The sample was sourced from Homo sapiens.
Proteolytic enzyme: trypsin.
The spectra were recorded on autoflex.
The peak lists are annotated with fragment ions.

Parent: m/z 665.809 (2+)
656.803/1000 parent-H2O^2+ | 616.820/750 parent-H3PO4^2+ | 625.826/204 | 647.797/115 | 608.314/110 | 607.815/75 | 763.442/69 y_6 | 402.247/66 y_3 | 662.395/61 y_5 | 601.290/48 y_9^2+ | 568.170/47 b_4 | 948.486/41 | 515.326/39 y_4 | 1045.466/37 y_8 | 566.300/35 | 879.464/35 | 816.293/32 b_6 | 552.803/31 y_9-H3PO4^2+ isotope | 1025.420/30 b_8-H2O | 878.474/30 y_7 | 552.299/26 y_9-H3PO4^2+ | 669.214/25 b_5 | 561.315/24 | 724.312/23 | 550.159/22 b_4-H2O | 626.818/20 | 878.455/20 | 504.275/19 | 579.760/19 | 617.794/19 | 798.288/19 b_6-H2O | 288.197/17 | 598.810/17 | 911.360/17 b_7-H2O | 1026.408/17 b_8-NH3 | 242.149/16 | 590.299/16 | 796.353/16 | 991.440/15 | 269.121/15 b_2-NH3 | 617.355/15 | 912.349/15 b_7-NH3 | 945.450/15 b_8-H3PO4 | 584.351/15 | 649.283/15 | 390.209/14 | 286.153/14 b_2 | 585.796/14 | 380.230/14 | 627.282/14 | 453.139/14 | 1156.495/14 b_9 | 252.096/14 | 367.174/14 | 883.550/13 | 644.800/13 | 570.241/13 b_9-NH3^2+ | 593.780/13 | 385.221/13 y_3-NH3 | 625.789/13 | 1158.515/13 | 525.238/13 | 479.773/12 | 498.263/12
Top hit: ERS(+79.97)DTFINLR (99%)
Mods: phosphorylation on S3; Intensity explained: 69%; Cleavages seen: 8 of 9; Neutral mass: 1329.603 Da